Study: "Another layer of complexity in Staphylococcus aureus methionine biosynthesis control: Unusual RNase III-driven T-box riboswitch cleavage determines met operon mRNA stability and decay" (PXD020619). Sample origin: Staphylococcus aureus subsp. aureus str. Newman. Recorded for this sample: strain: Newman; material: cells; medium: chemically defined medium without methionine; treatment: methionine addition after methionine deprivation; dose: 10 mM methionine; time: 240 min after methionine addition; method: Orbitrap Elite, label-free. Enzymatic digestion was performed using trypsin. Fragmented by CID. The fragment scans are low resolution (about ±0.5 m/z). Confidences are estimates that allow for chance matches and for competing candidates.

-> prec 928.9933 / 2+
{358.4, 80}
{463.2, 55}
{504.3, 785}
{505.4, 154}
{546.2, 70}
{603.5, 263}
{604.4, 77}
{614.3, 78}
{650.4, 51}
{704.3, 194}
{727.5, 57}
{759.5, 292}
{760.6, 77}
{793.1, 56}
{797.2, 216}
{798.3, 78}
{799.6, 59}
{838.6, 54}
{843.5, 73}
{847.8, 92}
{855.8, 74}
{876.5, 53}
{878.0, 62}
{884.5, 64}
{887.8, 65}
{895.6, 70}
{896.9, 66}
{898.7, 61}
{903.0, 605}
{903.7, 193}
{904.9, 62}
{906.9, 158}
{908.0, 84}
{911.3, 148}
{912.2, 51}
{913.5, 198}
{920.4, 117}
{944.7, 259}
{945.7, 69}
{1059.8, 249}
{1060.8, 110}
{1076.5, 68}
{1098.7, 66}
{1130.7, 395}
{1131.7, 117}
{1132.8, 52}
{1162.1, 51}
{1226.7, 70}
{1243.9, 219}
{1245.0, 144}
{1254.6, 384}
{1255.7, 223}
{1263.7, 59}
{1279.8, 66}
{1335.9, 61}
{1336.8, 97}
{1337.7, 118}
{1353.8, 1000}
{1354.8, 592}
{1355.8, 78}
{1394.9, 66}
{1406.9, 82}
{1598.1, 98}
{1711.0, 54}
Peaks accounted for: 504.3 is y_4 | 505.4 is y_4 isotope | 603.5 is y_5 | 604.4 is y_5 isotope | 614.3 is b_5 | 704.3 is y_12^2 | 727.5 is b_6 | 759.5 is y_7 | 760.6 is y_7 isotope | 797.2 is y_14^2 | 799.6 is b_14^2 | 838.6 is y_15-H2O^2 | 847.8 is y_15^2 | 895.6 is b_8-H2O | 913.5 is b_8 | 920.4 is parent-H2O^2 | 944.7 is y_8 | 945.7 is y_8 isotope | 1059.8 is y_9 | 1060.8 is y_9 isotope | 1098.7 is b_9 | 1130.7 is y_10 | 1131.7 is y_10 isotope | 1243.9 is y_11 | 1245.0 is y_11 isotope | 1254.6 is b_11 | 1255.7 is b_11 isotope | 1335.9 is b_12-H2O | 1336.8 is b_12-NH3 | 1353.8 is b_12 | 1354.8 is b_12 isotope | 1406.9 is y_12 | 1711.0 is b_15
Suggested sequence: YTADYLADK(cam)GVVPFLK - 75% / something unlisted - 25%